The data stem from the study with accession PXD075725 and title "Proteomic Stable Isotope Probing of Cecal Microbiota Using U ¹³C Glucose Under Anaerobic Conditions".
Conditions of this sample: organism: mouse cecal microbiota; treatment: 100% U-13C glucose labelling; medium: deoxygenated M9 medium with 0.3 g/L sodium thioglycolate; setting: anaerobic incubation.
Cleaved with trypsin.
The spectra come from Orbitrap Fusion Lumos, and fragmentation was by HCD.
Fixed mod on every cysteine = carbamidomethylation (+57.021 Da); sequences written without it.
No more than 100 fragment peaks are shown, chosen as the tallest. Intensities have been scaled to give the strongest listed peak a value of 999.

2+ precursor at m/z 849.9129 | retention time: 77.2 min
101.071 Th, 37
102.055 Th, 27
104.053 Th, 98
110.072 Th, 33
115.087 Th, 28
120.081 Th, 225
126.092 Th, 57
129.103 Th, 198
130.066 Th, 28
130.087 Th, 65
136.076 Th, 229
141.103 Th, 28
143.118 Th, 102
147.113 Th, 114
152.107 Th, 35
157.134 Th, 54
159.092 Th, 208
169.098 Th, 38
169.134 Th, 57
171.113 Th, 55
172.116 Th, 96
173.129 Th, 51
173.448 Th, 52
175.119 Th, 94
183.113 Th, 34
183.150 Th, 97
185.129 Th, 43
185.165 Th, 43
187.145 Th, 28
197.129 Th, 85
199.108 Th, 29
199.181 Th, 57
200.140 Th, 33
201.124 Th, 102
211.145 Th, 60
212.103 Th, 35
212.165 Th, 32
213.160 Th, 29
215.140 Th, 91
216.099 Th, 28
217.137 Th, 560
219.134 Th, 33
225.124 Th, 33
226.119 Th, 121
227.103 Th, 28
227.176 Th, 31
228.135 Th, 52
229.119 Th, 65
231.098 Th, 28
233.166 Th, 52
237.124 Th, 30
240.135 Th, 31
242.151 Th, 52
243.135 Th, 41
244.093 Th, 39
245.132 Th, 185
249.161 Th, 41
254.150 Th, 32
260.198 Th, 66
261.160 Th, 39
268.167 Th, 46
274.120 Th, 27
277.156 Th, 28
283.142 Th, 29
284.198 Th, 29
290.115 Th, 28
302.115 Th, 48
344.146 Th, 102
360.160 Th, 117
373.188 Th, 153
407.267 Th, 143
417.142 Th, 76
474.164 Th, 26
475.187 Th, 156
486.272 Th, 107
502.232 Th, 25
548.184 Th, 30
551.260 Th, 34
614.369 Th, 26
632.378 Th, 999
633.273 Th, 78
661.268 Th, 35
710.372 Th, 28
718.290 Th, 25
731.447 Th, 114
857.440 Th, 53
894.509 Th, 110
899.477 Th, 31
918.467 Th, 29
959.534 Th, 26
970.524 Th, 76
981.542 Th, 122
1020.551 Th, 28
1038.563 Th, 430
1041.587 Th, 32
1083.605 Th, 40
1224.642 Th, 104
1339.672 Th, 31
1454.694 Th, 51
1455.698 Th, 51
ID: MLDDWGSYVPQFLK (confidence 99%)
Modified residues: none | Molecular formula: C80H115N17O22S | Neutral mass: 1697.811 Da | Stretches of unproven order: M1-L2, P10-Q11
What each peak is:
ion	m/z
immonium Q	101.071
immonium M	104.053
immonium F	120.081
y1-18	129.103
y1-17	130.087
immonium Y	136.076
y1	147.113
immonium W	159.092
internal VP-28	169.134
internal VP	197.129
internal LD-28	201.124
a2	217.137
internal PQ	226.119
internal LD	229.119
internal FL-28	233.166
b2	245.132
y2	260.198
internal FL	261.160
internal DW-28	274.120
internal DW	302.115
internal LDD	344.146
b3	360.160
internal PQF	373.188
y3	407.267
internal DDW	417.142
internal DDWG	474.164
b4	475.187
internal PQFL	486.272
y5	632.378
a5	633.273
b5	661.268
b6	718.290
y6	731.447
y7	894.509
y8	981.542
y9-18	1020.551
y9	1038.563
y10	1224.642
y11	1339.672
y12	1454.694
y12 isotope	1455.698